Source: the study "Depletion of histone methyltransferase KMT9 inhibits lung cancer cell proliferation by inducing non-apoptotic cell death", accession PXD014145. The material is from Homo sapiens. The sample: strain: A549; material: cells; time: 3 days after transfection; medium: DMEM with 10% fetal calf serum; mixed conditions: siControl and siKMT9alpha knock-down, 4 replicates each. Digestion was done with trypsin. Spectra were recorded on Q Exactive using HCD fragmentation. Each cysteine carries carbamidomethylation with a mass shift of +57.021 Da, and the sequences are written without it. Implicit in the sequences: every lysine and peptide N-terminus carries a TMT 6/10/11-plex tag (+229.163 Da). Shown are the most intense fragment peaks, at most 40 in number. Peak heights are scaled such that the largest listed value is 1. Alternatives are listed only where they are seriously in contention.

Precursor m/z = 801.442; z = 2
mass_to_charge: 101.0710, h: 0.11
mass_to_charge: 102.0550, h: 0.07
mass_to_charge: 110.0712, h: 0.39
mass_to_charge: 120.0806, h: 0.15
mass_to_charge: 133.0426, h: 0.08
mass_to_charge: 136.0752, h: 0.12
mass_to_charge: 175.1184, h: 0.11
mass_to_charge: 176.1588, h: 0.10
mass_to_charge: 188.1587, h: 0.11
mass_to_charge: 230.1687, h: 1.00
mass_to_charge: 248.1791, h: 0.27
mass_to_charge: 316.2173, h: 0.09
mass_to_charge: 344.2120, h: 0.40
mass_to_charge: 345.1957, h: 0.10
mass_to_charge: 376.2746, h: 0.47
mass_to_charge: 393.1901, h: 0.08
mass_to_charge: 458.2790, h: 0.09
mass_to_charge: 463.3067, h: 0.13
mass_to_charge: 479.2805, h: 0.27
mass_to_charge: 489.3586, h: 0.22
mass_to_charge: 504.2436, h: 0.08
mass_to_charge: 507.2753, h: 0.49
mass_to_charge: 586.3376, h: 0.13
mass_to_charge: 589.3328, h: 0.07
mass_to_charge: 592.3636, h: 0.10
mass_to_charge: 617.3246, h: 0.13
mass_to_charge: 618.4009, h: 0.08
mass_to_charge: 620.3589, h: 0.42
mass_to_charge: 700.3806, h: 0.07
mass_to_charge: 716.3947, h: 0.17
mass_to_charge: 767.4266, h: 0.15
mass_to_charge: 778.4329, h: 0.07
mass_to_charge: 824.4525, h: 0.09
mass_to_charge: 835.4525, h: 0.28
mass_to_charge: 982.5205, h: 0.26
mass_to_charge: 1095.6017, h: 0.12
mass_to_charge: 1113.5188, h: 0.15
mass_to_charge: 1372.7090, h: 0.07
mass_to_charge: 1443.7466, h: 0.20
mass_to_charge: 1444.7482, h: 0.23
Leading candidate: NYLFGCELK
Confidence: 0.99
Could also be: none found
Chemical formula: C68[13C]8H118N14[15N]2O19S; Theoretical neutral mass: 1600.8689 Da; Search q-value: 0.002; Protein match: Nucleophosmin (NPM1, P06748); Residues: 16-24; Neutral mass: 1600.869 Da; Cleavage: one end was not made by the enzyme
Peaks accounted for:
mass_to_charge: 101.0710, h: 0.11, annotation: unassigned
mass_to_charge: 102.0550, h: 0.07, annotation: E immonium
mass_to_charge: 110.0712, h: 0.39, annotation: unassigned
mass_to_charge: 120.0806, h: 0.15, annotation: F immonium
mass_to_charge: 133.0426, h: 0.08, annotation: C(cam) immonium
mass_to_charge: 136.0752, h: 0.12, annotation: Y immonium
mass_to_charge: 175.1184, h: 0.11, annotation: unassigned
mass_to_charge: 176.1588, h: 0.10, annotation: unassigned
mass_to_charge: 188.1587, h: 0.11, annotation: unassigned
mass_to_charge: 230.1687, h: 1.00, annotation: cleaved tag
mass_to_charge: 248.1791, h: 0.27, annotation: unassigned
mass_to_charge: 316.2173, h: 0.09, annotation: a1+
mass_to_charge: 344.2120, h: 0.40, annotation: b1+
mass_to_charge: 345.1957, h: 0.10, annotation: unassigned
mass_to_charge: 376.2746, h: 0.47, annotation: y1+
mass_to_charge: 393.1901, h: 0.08, annotation: unassigned
mass_to_charge: 458.2790, h: 0.09, annotation: unassigned
mass_to_charge: 463.3067, h: 0.13, annotation: unassigned
mass_to_charge: 479.2805, h: 0.27, annotation: a2+
mass_to_charge: 489.3586, h: 0.22, annotation: y2+
mass_to_charge: 504.2436, h: 0.08, annotation: unassigned
mass_to_charge: 507.2753, h: 0.49, annotation: b2+
mass_to_charge: 586.3376, h: 0.13, annotation: unassigned
mass_to_charge: 589.3328, h: 0.07, annotation: unassigned
mass_to_charge: 592.3636, h: 0.10, annotation: a3+
mass_to_charge: 617.3246, h: 0.13, annotation: unassigned
mass_to_charge: 618.4009, h: 0.08, annotation: y3+
mass_to_charge: 620.3589, h: 0.42, annotation: b3+
mass_to_charge: 700.3806, h: 0.07, annotation: unassigned
mass_to_charge: 716.3947, h: 0.17, annotation: unassigned
mass_to_charge: 767.4266, h: 0.15, annotation: b4+
mass_to_charge: 778.4329, h: 0.07, annotation: y4+
mass_to_charge: 824.4525, h: 0.09, annotation: b5+
mass_to_charge: 835.4525, h: 0.28, annotation: y5+
mass_to_charge: 982.5205, h: 0.26, annotation: y6+
mass_to_charge: 1095.6017, h: 0.12, annotation: y7+
mass_to_charge: 1113.5188, h: 0.15, annotation: b7+
mass_to_charge: 1372.7090, h: 0.07, annotation: unassigned
mass_to_charge: 1443.7466, h: 0.20, annotation: unassigned
mass_to_charge: 1444.7482, h: 0.23, annotation: unassigned